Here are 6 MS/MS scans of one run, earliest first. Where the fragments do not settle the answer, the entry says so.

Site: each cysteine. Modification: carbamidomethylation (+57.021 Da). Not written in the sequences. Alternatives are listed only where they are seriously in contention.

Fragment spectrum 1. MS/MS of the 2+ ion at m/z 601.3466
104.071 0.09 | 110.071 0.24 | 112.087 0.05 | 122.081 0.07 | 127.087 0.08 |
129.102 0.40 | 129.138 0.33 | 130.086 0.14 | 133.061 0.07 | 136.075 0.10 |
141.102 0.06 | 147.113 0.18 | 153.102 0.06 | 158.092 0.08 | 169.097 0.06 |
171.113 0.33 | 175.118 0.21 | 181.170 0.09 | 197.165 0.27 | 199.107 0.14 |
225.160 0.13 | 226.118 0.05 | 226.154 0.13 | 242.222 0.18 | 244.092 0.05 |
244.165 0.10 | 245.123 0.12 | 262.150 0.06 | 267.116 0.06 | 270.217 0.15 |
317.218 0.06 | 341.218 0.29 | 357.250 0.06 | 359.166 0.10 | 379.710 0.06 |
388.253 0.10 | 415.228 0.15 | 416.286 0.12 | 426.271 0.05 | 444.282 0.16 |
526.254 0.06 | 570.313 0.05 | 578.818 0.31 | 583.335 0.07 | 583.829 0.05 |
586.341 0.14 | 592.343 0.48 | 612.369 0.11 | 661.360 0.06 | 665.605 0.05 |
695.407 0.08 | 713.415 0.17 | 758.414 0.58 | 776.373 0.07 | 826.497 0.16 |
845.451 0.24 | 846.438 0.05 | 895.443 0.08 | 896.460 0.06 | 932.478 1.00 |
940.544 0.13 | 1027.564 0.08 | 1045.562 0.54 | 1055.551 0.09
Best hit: unassigned
Observed mass: 1200.679 Da

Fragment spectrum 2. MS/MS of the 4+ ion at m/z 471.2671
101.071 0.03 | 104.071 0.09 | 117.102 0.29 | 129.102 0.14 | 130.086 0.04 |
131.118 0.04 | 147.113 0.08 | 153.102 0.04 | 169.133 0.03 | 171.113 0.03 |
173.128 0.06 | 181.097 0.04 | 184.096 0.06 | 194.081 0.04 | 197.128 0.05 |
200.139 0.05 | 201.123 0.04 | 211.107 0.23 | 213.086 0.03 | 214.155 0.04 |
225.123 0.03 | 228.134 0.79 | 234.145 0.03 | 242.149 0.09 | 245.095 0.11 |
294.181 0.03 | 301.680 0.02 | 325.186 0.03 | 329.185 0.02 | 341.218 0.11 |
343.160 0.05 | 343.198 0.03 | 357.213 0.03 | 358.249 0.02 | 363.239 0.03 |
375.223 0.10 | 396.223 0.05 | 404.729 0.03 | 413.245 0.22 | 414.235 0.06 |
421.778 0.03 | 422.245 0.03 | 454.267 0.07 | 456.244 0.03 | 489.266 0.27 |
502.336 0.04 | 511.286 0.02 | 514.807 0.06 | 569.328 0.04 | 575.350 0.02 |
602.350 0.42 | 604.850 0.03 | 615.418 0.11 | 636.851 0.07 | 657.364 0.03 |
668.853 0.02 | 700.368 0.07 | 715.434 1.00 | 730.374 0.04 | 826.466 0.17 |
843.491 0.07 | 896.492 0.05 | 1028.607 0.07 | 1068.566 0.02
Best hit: LQTAPVPM(ox)PDLKNVKSK
Certainty: fairly confident
Other possibilities: none
Mods: oxidation on M8
Backbone bonds with an ion: 9 of 16
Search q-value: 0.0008
Observed mass: 1881.039 Da
Identified fragments: 101.071 = immonium Q | 129.102 = y1-18 | 130.086 = y1-17 | 147.113 = y1 | 214.155 = a2 | 225.123 = b2-17 | 234.145 = y2 | 242.149 = b2 | 325.186 = b3-18 | 343.198 = b3 | 396.223 = b4-18 | 414.235 = b4 | 511.286 = b5 | 514.807 = y9^2 | 575.350 = y5 | 604.850 = y11-64^2 | 636.851 = y11^2 | 1028.607 = y9

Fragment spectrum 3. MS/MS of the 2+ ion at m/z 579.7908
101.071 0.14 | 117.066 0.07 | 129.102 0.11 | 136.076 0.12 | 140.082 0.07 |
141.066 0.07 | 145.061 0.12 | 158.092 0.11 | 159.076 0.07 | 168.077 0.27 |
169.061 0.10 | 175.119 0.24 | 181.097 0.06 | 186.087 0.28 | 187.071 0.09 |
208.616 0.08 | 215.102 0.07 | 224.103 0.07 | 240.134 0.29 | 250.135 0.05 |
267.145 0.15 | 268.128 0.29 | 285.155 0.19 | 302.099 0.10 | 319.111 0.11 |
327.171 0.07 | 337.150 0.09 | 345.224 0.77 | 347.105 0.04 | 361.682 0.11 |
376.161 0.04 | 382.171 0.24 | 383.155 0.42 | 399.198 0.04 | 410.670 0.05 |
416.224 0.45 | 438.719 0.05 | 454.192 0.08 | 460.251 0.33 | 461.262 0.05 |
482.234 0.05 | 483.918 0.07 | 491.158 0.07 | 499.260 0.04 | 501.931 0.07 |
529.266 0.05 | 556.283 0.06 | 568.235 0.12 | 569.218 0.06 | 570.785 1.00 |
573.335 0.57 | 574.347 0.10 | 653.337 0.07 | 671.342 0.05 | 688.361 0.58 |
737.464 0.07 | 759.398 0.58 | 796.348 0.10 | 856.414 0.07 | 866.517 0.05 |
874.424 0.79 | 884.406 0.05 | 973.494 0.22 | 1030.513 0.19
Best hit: no reliable match
Observed mass: 1157.567 Da

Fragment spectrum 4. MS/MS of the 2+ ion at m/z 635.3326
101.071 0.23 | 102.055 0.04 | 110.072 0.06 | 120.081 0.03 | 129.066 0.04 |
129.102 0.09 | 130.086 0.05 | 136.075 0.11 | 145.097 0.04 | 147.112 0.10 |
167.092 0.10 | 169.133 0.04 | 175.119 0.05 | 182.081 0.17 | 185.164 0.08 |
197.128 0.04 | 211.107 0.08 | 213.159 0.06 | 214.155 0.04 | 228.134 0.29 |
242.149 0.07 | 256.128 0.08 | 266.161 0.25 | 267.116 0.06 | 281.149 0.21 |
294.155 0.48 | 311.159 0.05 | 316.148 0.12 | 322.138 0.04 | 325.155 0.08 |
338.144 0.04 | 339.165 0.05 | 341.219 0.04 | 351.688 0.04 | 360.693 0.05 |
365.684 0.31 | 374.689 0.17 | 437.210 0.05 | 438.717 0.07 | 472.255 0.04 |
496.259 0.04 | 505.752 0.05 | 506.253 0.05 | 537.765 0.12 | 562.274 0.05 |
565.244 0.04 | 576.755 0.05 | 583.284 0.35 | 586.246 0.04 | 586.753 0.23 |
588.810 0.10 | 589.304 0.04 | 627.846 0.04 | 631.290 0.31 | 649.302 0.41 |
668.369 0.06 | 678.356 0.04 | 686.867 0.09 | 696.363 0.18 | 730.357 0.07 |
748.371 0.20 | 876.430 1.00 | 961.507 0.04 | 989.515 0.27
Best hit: no confident match
Observed mass: 1268.651 Da

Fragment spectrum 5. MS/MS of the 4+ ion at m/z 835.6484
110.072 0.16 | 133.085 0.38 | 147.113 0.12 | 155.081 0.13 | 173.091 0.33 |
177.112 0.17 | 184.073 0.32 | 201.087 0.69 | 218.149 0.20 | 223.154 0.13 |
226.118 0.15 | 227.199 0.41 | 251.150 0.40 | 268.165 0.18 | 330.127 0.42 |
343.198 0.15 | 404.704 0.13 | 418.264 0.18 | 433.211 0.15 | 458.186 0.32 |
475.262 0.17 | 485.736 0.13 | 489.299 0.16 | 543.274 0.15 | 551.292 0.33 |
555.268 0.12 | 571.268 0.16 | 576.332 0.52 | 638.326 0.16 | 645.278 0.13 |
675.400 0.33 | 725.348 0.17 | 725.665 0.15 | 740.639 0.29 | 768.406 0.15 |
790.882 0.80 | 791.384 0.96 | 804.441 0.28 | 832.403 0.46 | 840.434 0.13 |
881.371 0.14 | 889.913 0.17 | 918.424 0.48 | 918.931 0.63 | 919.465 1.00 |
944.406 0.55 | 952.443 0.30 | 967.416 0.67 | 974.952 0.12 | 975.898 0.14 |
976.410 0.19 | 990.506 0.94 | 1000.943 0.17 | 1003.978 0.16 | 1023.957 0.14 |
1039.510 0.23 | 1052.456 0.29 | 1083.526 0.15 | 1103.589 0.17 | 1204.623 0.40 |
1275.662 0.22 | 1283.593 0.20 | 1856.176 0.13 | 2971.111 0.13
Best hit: HLSNVSST(ph)GSIDM(ox)VDSPQLATLADEVSASLAK
Certainty: tentative
Other possibilities: HLSNVSSTGSIDM(ox)VDS(ph)PQLATLADEVSASLAK (doubtful); HLSNVSS(ph)TGSIDM(ox)VDSPQLATLADEVSASLAK (doubtful); HLSNVSSTGS(ph)IDM(ox)VDSPQLATLADEVSASLAK (doubtful)
Observed mass: 3338.564 Da
Identified fragments (best match): 110.072 = immonium H | 147.113 = y1 | 155.081 = AT-18 internal | 173.091 = AT internal | 218.149 = y2 | 223.154 = a2 | 226.118 = PQ internal | 251.150 = b2 | 343.198 = ASLA internal | 404.704 = b8-98^2 | 418.264 = y4 | 433.211 = b9-98^2 | 489.299 = y5 | 551.292 = b5 | 576.332 = y6 | 638.326 = b6 | 675.400 = y7 | 725.348 = b7 | 804.441 = y8 | 919.465 = y9 | 952.443 = b10-98 | 967.416 = b18-18^2 | 976.410 = b18^2 | 990.506 = y10 | 1023.957 = b19-18^2 | 1103.589 = y11 | 1204.623 = y12 | 1275.662 = y13

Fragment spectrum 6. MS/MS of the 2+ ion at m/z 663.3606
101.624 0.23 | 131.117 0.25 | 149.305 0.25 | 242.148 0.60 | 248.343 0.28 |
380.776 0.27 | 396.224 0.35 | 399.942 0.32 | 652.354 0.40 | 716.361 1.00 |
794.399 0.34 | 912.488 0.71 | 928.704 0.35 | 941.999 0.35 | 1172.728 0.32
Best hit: LQTAPVPM(ox)PDLK
Certainty: fairly confident
Other possibilities: none
Mods: oxidation on M8
Backbone bonds with an ion: 3 of 11
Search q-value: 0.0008
Observed mass: 1324.707 Da
Identified fragments: 242.148 = b2 | 396.224 = b4-18 | 716.361 = y6 | 912.488 = y8

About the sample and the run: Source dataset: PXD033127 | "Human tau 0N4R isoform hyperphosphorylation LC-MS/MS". The sample originates from Homo sapiens. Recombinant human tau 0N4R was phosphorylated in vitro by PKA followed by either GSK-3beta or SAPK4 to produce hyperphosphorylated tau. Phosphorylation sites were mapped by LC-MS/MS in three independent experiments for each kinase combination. Experimental condition: material: recombinant tau 0N4R protein; genotype: wild type tau; treatment: PKA then SAPK4 phosphorylation. Proteolytic enzyme: trypsin. Instrument for these spectra: Q Exactive.